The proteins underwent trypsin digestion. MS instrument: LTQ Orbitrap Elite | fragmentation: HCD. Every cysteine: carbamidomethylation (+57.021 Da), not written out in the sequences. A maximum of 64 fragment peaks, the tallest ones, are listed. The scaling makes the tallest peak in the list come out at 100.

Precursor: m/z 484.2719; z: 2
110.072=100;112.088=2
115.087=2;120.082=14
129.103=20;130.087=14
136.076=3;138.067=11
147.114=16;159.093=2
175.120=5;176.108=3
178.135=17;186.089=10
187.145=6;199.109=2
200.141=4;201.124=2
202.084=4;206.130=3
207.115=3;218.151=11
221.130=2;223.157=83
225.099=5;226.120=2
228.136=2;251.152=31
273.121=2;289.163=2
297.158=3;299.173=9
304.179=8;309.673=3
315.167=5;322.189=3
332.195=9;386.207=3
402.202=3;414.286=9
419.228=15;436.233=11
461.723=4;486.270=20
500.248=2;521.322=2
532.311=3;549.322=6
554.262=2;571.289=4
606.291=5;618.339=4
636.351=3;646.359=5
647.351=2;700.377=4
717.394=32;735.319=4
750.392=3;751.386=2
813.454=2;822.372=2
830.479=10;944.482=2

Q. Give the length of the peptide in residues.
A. The peptide is 9 residues long.

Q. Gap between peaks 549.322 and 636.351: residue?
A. The gap equals 87.029 and corresponds to serine (S), which has a residue mass of 87.032.

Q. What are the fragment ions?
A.
147.114  y1 +K
218.151  y2 +A
332.195  y3 +N
419.228  y4 +S
532.311  y5 +I
646.359  y6 +N
717.394  y7 +A
830.479  y8 +I
251.152  b2 +HI
322.189  b3 +A
436.233  b4 +N
549.322  b5 +I
636.351  b6 +S
750.392  b7 +N
129.103  y1-H2O
130.087  y1-NH3
200.141  y2-H2O
201.124  y2-NH3
315.167  y3-NH3
402.202  y4-NH3
813.454  y8-NH3
304.179  b3-H2O
618.339  b6-H2O
309.673  b6-H2O 2+
223.157  a2
521.322  a5
186.089  int(AN)
202.084  int(SN)
228.136  int(NI)
273.121  int(SNA)
299.173  int(IAN)
386.207  int(ANIS)
110.072  imm(H)

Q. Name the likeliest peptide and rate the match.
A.
- HIANISNAK: 99%

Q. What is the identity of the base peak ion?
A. m/z 110.072 is imm(H): the immonium ion of histidine.

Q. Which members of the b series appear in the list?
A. b2, b3, b4, b5, b6 and b7.

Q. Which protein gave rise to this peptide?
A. Enolase 1 (ENO1, P30575), residues 134 to 142.